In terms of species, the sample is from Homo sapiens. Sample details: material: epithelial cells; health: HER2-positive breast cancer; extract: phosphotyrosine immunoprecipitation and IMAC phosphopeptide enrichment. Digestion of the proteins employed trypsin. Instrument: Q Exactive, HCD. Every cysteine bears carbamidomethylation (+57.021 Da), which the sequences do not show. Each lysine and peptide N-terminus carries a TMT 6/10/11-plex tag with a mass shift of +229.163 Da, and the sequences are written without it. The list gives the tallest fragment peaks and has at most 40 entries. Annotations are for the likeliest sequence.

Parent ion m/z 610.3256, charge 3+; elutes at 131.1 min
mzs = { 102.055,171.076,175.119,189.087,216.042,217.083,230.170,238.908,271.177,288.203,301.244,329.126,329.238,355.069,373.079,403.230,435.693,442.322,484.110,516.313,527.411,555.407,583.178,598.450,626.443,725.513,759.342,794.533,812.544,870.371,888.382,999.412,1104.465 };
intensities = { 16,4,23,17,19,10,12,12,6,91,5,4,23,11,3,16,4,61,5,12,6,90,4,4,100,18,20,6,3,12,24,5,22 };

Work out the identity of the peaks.
  175.119 y1 +R
  288.203 y2 +L
  403.230 y3 +D
  516.313 y4 +L
  759.342 y5 +Y[+79.9663]
  888.382 y6 +E
  1104.465 y8 +SE
  329.238 b1 +V
  442.322 b2 +L
  555.407 b3 +L
  626.443 b4 +A
  725.513 b5 +V
  812.544 b6 +S
  271.177 y2-NH3
  870.371 y6-H2O
  435.693 y6-H2O++
  999.412 y7-H2O
  794.533 b6-H2O
  301.244 a1
  527.411 a3
  598.450 a4
  189.087 int SE-CO
  217.083 int SE
  355.069 int EY[+79.9663]-H2O
  373.079 int EY[+79.9663]
  102.055 imm E
  216.042 imm Y(ph)
  230.170 tag ion

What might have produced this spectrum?
1. VLLAVSEEY[+79.9663]LDLR (confidence 99%)

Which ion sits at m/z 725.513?
The annotation at m/z 725.513 is b5, which stands for the first 5 residues (VLLAV), charge 1+.

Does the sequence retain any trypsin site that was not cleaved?
No site was missed.

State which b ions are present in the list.
b1, b2, b3, b4, b5 and b6.